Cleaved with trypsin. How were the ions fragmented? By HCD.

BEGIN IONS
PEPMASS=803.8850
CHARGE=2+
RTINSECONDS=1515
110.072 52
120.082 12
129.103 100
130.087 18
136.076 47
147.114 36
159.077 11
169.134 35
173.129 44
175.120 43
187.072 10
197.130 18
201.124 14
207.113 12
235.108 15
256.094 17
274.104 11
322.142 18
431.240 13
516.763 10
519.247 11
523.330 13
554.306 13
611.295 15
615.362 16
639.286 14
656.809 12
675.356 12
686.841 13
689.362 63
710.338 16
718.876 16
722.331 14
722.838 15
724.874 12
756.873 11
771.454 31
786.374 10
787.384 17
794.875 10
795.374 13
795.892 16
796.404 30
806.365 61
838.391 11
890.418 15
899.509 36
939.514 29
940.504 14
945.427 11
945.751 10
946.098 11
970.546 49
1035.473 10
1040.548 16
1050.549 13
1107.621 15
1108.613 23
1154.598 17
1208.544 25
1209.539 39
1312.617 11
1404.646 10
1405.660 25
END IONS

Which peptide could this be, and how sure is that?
{"YASMNTHLGIEQSR": 0.99}

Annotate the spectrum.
{"175.120": "y1+ +R", "519.247": "y4+ +EQS", "689.362": "y6+ +GI", "939.514": "y8+ +HL", "1040.548": "y9+ +T", "1154.598": "y10+ +N", "686.841": "y12++ +SM", "235.108": "b2+ +YA", "322.142": "b3+ +S", "207.113": "a2+", "794.875": "p-H2O++", "795.374": "p-NH3++", "110.072": "immonium H", "136.076": "immonium Y"}